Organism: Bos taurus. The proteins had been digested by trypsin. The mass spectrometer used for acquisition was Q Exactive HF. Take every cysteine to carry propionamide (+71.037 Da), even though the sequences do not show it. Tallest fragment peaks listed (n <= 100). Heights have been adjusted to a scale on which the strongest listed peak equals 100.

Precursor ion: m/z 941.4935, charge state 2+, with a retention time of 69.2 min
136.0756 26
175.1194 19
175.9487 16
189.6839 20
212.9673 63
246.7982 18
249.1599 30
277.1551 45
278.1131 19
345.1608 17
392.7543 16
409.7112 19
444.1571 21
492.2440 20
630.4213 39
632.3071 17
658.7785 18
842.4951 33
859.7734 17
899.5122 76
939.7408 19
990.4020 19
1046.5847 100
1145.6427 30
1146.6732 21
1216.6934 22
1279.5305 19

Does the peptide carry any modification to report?
No modification to report.

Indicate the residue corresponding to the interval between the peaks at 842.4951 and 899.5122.
Difference 57.0171, in line with glycine (G) (residue mass 57.0215).

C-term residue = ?
Lysine (K)

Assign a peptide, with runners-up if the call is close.
LYNTCAVFGPDGTLLVK
Match confidence: very strong

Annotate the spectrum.
136.0756 -> imm. Y | 249.1599 -> a2+ | 277.1551 -> b2+ | 278.1131 -> internal YN | 345.1608 -> internal CAV | 492.2440 -> b4+ | 630.4213 -> y6+ | 842.4951 -> y8+ | 899.5122 -> y9+ | 1046.5847 -> y10+ | 1145.6427 -> y11+ | 1216.6934 -> y12+

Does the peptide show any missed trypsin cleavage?
No missed sites.

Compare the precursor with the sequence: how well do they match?
Against the calculated m/z of 941.4926, the error is +1.0 ppm.